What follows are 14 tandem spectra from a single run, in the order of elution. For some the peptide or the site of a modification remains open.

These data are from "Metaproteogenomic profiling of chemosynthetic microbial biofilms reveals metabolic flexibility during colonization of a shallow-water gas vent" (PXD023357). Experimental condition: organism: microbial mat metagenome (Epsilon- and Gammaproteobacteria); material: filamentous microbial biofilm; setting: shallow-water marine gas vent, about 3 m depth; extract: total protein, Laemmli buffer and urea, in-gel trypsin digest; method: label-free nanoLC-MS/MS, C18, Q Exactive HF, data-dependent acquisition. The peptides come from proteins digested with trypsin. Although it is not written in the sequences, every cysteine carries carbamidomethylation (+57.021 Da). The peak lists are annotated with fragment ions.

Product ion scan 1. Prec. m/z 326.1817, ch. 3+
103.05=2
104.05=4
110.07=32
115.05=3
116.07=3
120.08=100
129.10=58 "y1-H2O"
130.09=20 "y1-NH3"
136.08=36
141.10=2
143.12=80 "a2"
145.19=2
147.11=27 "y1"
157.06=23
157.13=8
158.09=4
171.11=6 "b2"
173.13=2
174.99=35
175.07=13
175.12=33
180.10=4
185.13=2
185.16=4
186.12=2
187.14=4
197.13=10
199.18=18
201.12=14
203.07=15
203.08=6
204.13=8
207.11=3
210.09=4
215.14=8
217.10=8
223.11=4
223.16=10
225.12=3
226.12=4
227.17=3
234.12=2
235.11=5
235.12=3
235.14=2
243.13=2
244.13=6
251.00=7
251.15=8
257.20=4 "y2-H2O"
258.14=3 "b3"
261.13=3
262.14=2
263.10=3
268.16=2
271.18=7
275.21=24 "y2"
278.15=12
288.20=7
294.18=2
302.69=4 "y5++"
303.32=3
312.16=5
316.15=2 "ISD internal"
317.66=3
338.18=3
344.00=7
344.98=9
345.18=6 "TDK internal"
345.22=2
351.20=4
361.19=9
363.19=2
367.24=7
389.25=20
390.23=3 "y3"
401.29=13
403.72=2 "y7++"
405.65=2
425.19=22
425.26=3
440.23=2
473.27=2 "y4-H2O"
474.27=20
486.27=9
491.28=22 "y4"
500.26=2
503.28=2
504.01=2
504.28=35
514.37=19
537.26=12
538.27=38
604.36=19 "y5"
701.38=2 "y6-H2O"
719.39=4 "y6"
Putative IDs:
1. GISDLTDKK (prob. 0.98)
Share of listed intensity explained: 27%
Cleavages seen: 7 of 8
Measured neutral mass: 975.523 Da
Order not shown by the fragments: G1-I2

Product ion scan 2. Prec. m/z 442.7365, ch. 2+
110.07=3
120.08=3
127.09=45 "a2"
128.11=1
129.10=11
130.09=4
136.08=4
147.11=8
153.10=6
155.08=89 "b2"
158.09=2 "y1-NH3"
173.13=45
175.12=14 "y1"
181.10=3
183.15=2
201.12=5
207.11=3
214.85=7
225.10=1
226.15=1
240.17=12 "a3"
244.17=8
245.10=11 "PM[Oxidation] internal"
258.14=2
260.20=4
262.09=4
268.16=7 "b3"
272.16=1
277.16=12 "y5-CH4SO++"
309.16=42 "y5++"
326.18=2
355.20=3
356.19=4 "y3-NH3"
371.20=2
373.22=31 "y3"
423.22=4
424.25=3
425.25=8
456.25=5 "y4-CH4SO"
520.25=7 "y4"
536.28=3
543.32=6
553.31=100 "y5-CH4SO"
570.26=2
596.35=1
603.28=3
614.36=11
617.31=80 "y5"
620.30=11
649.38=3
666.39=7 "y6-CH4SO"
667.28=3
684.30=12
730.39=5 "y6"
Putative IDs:
1. GPIPM[Oxidation]PTR (prob. 0.80)
Measured neutral mass: 883.458 Da

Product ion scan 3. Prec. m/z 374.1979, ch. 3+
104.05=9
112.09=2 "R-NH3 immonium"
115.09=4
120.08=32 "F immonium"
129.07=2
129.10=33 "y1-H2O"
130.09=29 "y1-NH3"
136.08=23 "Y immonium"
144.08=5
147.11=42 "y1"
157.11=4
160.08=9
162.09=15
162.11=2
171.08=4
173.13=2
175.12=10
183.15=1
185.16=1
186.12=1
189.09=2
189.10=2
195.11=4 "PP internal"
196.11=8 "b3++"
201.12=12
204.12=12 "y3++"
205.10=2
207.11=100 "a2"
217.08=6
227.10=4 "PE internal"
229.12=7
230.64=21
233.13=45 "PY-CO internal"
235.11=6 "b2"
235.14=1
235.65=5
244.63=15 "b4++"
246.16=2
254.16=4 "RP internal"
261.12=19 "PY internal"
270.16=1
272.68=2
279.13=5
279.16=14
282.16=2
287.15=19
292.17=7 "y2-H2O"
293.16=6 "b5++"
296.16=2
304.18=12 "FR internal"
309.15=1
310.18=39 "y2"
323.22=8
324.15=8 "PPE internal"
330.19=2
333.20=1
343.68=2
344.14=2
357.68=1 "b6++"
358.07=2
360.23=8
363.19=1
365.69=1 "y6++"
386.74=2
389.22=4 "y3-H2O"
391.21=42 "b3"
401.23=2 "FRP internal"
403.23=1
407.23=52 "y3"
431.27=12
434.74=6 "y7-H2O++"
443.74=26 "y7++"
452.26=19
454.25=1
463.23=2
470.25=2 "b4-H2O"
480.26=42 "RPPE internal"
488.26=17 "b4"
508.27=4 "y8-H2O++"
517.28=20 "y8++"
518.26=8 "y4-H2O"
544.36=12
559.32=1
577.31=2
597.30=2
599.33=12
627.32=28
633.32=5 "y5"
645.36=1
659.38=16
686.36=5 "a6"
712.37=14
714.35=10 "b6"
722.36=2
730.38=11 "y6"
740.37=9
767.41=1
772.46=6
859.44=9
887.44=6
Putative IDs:
1. SFRPPEPYK (prob. 0.95)
Share of listed intensity explained: 66%
Cleavages seen: 8 of 8
Measured neutral mass: 1119.572 Da
Order not shown by the fragments: none

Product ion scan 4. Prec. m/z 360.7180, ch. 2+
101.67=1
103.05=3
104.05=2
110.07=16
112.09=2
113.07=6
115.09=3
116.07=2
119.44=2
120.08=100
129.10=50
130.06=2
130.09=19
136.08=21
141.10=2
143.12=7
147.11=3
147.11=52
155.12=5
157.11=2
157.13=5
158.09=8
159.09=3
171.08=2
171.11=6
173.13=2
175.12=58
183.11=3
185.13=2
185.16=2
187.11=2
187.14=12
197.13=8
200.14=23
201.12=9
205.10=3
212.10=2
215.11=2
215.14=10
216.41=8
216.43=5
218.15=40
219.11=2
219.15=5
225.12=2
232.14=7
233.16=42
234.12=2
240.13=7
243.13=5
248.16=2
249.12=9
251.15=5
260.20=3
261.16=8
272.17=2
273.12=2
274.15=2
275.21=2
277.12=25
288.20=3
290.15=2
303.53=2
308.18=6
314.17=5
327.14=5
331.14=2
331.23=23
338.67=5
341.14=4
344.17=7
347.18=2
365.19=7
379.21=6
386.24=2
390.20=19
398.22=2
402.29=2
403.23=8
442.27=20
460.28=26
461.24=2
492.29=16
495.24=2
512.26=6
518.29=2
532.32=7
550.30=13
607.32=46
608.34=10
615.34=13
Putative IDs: no reliable match
Measured neutral mass: 719.421 Da

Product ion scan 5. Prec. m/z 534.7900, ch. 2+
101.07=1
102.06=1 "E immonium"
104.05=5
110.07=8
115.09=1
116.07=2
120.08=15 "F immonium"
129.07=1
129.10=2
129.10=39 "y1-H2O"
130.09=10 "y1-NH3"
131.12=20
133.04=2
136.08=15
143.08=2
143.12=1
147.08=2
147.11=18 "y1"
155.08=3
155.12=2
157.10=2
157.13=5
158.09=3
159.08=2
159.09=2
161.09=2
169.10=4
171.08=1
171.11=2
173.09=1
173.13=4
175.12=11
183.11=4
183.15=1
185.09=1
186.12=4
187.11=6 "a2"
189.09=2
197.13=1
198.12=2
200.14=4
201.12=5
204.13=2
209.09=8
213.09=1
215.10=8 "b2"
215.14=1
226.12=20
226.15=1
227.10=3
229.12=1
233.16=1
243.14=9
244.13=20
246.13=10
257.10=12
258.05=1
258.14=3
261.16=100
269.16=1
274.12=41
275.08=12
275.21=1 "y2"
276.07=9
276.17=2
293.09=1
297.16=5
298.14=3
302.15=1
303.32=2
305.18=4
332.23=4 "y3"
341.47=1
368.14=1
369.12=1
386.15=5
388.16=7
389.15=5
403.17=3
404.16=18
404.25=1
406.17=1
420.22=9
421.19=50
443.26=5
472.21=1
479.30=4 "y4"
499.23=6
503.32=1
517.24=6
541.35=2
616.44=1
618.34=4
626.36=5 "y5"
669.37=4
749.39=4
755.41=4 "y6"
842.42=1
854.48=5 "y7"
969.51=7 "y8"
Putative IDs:
1. VDVEFFGKK (prob. 0.90)
Share of listed intensity explained: 19%
Cleavages seen: 8 of 8
Measured neutral mass: 1067.565 Da
Order not shown by the fragments: none

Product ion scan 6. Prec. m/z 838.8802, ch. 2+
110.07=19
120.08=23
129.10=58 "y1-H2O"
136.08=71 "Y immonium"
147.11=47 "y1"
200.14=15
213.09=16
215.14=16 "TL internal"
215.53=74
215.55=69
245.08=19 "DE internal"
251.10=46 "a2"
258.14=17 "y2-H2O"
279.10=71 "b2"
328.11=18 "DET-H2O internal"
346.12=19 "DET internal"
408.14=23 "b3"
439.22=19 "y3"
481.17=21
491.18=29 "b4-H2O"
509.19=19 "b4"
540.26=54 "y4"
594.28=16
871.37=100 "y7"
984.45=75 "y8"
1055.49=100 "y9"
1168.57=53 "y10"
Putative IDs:
1. YDETLALSDETYEK (prob. 0.99)
Share of listed intensity explained: 77%
Cleavages seen: 9 of 13
Measured neutral mass: 1675.746 Da
Order not shown by the fragments: Y1-D2, S8-E10, Y12-E13

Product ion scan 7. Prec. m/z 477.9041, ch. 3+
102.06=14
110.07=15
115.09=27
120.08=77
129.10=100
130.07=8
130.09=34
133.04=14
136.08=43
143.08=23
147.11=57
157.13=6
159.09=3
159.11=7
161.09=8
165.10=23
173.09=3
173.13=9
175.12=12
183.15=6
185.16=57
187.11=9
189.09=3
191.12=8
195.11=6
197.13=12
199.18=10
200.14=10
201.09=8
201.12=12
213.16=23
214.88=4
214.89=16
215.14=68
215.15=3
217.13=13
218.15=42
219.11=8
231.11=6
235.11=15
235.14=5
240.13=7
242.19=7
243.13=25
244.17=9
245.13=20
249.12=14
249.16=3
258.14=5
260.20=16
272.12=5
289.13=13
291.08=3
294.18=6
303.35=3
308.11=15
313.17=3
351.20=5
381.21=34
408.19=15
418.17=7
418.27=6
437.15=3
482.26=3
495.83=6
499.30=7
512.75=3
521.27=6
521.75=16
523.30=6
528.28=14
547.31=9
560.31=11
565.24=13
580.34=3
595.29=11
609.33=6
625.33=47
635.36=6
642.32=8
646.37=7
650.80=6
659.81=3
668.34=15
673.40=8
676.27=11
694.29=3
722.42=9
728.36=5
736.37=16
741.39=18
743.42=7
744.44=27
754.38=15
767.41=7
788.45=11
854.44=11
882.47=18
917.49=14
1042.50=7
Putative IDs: unknown
Measured neutral mass: 1430.690 Da

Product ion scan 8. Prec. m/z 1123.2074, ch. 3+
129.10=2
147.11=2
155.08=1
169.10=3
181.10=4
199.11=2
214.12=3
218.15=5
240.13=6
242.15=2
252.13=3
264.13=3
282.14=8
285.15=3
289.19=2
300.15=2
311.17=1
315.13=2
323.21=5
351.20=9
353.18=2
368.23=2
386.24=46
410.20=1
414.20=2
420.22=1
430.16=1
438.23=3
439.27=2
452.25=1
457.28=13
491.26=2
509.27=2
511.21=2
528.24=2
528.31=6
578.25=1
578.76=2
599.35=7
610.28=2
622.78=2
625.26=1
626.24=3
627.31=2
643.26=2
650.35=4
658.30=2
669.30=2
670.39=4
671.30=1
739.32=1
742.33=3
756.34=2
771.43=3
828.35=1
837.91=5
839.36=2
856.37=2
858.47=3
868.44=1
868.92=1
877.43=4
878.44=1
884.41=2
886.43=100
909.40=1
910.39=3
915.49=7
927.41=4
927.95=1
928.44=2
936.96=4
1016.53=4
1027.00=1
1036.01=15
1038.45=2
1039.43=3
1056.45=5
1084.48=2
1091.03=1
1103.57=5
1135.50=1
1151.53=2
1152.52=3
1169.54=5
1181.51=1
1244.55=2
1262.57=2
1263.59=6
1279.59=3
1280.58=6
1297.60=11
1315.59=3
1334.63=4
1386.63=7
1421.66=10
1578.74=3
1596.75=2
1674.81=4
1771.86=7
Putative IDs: no confident match
Measured neutral mass: 3366.600 Da

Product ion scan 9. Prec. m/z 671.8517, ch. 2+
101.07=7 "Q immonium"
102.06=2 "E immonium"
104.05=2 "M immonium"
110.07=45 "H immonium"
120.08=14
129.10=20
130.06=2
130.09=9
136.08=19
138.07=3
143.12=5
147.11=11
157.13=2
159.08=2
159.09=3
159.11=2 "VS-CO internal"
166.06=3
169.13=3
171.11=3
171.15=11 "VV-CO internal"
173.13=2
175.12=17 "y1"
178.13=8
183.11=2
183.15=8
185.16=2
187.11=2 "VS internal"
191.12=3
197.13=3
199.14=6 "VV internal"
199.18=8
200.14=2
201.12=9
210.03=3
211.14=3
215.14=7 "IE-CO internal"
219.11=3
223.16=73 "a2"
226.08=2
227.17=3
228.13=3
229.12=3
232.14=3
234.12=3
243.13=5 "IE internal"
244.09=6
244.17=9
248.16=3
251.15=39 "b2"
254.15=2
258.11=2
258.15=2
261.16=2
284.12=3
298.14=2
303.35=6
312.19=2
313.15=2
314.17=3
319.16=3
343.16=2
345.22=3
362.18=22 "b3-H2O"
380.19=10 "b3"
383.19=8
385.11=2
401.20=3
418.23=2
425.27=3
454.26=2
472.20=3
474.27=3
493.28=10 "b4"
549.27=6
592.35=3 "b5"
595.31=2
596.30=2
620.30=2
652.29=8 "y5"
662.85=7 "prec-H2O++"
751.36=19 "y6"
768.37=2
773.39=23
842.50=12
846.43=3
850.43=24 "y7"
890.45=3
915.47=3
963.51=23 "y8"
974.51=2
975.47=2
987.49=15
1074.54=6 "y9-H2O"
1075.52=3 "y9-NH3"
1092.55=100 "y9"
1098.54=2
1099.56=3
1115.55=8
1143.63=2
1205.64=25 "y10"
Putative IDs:
1. HIEIVVSQMMR (prob. 0.98)
Share of listed intensity explained: 59%
Cleavages seen: 7 of 10
Measured neutral mass: 1341.689 Da
Order not shown by the fragments: S7-M10

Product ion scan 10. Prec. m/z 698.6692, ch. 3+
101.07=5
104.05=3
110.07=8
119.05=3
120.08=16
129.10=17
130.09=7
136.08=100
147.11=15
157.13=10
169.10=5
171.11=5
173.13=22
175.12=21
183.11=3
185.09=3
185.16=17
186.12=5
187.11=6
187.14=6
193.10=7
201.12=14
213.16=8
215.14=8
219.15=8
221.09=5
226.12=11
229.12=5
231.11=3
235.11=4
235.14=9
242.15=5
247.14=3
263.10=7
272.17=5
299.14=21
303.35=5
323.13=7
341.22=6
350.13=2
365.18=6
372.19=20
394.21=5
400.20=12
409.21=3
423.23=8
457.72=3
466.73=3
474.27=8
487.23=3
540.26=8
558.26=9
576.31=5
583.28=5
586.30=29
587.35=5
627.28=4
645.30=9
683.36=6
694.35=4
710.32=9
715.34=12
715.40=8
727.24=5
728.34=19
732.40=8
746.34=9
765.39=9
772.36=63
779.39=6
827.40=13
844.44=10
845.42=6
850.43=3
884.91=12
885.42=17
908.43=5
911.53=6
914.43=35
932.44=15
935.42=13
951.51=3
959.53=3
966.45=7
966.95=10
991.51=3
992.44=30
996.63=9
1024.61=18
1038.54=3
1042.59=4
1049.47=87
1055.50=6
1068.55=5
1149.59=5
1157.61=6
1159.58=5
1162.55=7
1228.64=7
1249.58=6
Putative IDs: no peptide assigned
Measured neutral mass: 2092.986 Da

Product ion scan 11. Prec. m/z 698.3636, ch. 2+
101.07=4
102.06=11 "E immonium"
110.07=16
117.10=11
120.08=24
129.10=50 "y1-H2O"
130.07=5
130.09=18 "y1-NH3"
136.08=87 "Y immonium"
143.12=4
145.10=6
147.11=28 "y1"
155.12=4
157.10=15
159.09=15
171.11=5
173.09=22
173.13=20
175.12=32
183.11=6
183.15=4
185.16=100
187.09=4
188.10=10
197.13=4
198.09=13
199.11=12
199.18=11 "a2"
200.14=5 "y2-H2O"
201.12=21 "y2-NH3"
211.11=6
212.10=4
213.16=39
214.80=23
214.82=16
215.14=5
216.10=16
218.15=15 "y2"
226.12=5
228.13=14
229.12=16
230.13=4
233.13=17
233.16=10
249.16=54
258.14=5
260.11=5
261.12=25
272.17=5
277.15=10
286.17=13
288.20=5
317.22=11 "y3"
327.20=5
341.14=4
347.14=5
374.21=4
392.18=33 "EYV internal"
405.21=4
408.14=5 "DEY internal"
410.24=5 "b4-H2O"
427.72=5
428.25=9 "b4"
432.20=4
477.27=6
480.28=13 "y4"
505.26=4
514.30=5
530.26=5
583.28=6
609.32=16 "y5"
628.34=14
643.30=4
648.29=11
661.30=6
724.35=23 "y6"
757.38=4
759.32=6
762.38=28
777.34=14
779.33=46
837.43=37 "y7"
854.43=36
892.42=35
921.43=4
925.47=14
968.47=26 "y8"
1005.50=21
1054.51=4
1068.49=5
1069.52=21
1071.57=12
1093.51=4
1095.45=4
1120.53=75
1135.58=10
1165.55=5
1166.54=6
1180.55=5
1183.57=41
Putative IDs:
1. IINSMIDEYVAK (prob. 0.95)
Share of listed intensity explained: 27%
Cleavages seen: 8 of 11
Measured neutral mass: 1394.713 Da
Order not shown by the fragments: I1-S4

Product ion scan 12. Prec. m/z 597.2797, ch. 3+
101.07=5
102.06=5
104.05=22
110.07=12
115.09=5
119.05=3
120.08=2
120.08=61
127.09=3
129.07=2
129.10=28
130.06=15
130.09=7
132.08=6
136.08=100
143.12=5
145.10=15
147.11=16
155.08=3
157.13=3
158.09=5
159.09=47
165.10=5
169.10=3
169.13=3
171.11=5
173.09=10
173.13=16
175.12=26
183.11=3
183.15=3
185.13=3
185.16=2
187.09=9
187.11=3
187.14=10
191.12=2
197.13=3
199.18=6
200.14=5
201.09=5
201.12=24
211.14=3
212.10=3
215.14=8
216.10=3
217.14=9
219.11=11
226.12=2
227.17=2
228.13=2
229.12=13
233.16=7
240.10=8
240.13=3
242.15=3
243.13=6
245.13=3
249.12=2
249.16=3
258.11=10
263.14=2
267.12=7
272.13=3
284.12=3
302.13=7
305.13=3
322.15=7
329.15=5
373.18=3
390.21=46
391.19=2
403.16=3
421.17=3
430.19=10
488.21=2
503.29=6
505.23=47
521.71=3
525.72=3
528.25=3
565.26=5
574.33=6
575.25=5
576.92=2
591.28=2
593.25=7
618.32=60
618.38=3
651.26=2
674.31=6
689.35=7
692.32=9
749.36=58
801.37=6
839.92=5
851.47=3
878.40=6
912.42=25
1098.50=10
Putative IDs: no peptide assigned
Measured neutral mass: 1788.817 Da

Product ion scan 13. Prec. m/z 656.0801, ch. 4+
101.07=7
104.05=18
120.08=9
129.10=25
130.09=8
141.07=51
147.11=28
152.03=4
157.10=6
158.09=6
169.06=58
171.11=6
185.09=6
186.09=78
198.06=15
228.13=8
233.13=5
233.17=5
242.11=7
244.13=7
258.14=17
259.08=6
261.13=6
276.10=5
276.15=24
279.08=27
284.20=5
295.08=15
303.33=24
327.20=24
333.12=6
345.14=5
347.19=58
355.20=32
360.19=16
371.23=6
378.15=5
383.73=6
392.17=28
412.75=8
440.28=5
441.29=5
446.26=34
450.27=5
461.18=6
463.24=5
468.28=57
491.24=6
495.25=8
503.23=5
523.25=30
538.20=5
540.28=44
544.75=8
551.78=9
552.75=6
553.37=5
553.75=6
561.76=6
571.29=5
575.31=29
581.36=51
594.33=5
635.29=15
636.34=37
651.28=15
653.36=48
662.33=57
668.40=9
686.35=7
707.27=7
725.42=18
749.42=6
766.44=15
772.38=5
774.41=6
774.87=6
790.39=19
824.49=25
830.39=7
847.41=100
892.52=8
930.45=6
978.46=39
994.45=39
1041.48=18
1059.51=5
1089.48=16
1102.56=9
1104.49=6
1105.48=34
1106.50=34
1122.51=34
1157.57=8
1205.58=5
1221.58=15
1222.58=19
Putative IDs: no reliable match
Measured neutral mass: 2620.291 Da

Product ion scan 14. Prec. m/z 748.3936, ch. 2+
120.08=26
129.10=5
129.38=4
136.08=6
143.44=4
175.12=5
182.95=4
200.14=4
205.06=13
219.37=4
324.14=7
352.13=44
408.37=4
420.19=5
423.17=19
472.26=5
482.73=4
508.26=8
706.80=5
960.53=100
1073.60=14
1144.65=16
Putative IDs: none found
Measured neutral mass: 1494.773 Da